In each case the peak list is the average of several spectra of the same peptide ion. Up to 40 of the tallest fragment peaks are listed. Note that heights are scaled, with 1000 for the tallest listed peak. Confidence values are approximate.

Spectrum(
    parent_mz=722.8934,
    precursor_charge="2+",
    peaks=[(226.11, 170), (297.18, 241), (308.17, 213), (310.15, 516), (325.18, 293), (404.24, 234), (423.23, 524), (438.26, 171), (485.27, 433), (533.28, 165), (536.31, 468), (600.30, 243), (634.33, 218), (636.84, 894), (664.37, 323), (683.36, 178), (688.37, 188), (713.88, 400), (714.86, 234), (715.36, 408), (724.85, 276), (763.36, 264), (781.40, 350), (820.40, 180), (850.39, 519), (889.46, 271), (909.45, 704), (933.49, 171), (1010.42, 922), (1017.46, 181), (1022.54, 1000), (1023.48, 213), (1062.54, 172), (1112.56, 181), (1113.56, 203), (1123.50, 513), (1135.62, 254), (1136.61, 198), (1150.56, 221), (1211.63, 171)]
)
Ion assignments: y4 404.24, y5 +E 533.28, y6 +T 634.33, y7 +F 781.40, y8 +Q 909.45, y9 +L 1022.54, y10 +L 1135.62, y11^2+ +H 636.84, b3 +ATH 310.15, b4 +L 423.23, b5 +L 536.31, b6 +Q 664.37, b10 1112.56, b11 +V 1211.63, prec-H2O^2+ 713.88, b10 iso1 1113.56
Leading candidate: ATHLLQFTEAVSK 0.99
Modified residues: none
Chemical formula: C65H105N17O20
Monoisotopic mass: 1443.7722 Da

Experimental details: The origin of the sample is Zea mays. These are CID spectra.